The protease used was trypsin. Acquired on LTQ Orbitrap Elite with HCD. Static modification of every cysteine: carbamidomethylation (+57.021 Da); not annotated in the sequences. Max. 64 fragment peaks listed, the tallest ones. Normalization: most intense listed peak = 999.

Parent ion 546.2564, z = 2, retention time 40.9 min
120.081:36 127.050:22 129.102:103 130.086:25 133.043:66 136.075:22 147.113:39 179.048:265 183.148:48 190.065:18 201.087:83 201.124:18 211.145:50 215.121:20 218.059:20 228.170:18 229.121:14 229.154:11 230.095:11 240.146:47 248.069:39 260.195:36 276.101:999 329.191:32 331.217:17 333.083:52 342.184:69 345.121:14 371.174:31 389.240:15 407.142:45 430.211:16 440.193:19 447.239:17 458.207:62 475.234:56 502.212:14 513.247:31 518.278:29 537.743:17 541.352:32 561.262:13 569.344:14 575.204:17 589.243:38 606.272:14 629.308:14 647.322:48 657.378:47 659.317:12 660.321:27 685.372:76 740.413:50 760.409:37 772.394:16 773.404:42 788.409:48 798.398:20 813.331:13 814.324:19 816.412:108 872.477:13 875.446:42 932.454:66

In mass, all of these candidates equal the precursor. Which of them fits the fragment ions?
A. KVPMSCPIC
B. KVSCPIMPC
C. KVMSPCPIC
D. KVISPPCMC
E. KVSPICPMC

B, namely KVSCPIMPC.

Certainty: 98%
Explained peaks: 179.05 = y1; 276.10 = y2; 407.14 = y3; 228.17 = b2; 475.23 = b4; 685.37 = b6; 816.41 = b7; 502.21 = y4-H2O; 211.15 = b2-NH3; 458.21 = b4-NH3; 798.40 = b7-H2O; 447.24 = a4; 657.38 = a6; 537.74 = prec-NH3(2+); 248.07 = SC internal; 342.18 = PIM internal; 345.12 = SCP internal; 371.17 = CPI internal; 133.04 = immonium C(cam)